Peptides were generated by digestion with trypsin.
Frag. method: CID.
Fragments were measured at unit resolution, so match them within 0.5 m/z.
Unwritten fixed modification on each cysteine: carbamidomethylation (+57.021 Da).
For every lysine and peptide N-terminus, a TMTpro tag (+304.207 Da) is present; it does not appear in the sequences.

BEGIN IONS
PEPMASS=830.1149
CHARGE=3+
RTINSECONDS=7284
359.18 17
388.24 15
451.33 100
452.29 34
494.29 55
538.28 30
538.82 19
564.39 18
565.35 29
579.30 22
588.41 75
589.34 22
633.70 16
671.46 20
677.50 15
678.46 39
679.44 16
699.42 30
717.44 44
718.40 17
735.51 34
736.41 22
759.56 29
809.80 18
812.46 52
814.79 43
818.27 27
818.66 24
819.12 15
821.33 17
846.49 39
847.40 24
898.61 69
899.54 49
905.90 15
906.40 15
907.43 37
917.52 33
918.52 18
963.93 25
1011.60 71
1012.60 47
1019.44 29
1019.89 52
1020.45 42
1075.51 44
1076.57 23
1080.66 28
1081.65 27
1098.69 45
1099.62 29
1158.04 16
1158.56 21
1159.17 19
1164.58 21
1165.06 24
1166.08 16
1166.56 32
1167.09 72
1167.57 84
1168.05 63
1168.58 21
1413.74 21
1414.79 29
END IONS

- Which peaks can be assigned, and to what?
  {"y1 +K": 451.33, "y2 +H": 588.41, "y3 +E": 717.44, "y4 +E": 846.49, "y5 +A": 917.52, "y7 +GT": 1075.51, "y7++": 538.28, "y13++": 905.90, "b2 +FL": 565.35, "b3 +L": 678.46, "b4 +G": 735.51, "b5 +Y": 898.61, "b6 +L": 1011.60, "b7 +S": 1098.69, "b9 +WE": 1413.74, "b15++": 1019.89, "y3-H2O": 699.42, "b7-H2O": 1080.66, "y2 iso1": 589.34, "b3 iso1": 679.44, "y3 iso1": 718.40, "y4 iso1": 847.40, "b5 iso1": 899.54, "y5 iso1": 918.52, "b6 iso1": 1012.60, "y7 iso1": 1076.57, "b7 iso1": 1099.62}

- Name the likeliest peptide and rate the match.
  #1 FLLGYLSWEGTAEEHK (confident)